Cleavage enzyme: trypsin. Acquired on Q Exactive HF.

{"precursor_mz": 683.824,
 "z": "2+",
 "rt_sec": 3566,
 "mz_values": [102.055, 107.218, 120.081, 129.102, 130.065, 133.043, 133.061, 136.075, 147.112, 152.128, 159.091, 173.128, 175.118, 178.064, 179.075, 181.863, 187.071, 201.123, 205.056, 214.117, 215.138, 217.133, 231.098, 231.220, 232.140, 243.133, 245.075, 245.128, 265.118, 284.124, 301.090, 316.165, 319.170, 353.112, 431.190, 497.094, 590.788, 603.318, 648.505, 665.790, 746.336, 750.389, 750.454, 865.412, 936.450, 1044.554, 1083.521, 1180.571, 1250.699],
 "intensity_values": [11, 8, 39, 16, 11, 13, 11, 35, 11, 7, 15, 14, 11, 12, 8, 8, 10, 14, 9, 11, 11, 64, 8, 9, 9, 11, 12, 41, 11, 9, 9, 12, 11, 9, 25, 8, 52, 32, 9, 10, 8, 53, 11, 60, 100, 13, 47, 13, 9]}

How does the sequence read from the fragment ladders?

The precursor's neutral mass is 1365.633 Da, given m/z 683.824 and charge 2+.

y fragments, read from the C-terminus, starting with one water and one proton (19.018):
y1 175.118: +156.100 = R
y2 232.140: +57.022 = G
y3 319.170: +87.030 = S
y(n) 603.318: +284.148 = perhaps Q + R (order unknown)
y(n) 750.389: +147.071 = F
y(n) 865.412: +115.023 = D
y(n) 936.450: +71.038 = A
y(n) 1083.521: +147.071 = F
y(n) 1180.571: +97.050 = P
Last y ion to MH+: 186.07 = perhaps W, or A + D, or E + G (order unknown)

b-ion series, N-terminus onward, starting at 1.007 (a proton):
b(n) 187.071: +186.064 = perhaps W, or A + D, or E + G (order unknown)
b(n) 284.124: +97.053 = P
b(n) 431.190: +147.066 = F

Putting the steps together: <186.064>PFADF<284.148>SGR. This is not a full sequence.

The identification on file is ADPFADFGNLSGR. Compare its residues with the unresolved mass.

186.064 Da is AD, whose residues add up to 186.064.
284.148 Da is GNL, whose residues add up to 284.148.
Whole peptide: calculated 1365.631 Da, measured 1365.633.

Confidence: 0.99
Peak annotations: [(120.08, "immonium F"), (173.13, "int(LS-CO)"), (175.12, "y1"), (187.07, "b2"), (201.12, "int(LS)"), (217.13, "int(PF-CO)"), (232.14, "y2"), (245.13, "int(PF)"), (284.12, "b3"), (316.17, "int(PFA)"), (319.17, "y3"), (431.19, "b4"), (590.79, "y11++"), (603.32, "y6"), (750.39, "y7"), (865.41, "y8"), (936.45, "y9"), (1083.52, "y10"), (1180.57, "y11")]